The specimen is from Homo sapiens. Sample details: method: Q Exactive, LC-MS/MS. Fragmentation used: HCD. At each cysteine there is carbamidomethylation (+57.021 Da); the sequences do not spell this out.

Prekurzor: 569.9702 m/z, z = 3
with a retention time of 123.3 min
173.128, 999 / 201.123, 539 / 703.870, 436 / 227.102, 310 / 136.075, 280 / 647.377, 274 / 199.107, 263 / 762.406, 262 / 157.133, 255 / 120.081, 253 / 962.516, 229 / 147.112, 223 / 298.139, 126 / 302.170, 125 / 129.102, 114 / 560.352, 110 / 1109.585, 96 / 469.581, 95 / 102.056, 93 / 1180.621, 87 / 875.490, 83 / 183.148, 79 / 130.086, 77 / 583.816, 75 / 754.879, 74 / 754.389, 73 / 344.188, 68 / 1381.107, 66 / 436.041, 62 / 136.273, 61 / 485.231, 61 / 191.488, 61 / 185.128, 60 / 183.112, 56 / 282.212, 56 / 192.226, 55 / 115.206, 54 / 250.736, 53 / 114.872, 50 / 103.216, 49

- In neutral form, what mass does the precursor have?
  From (m/z − 1.00728) × 3 we get 1706.889 Da.

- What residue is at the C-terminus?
  The residue is lysine (K).

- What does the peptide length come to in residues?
  16 amino acid residues.

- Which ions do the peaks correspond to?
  {"102.056": "Imm-E", "120.081": "Imm-F", "129.102": "y1-H2O", "130.086": "y1-NH3", "147.112": "y1", "173.128": "a2", "183.112": "b2-H2O", "199.107": "internal TP", "201.123": "b2", "227.102": "internal PE", "298.139": "internal PEA", "302.170": "b3", "469.581": "y13+++", "560.352": "y5", "647.377": "y6", "703.870": "y13++", "754.389": "y14++", "762.406": "y7", "875.490": "y8", "962.516": "y9", "1109.585": "y10", "1180.621": "y11"}

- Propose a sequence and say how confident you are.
  SLTPEAFSLDSSLRGK
Confidence: 99%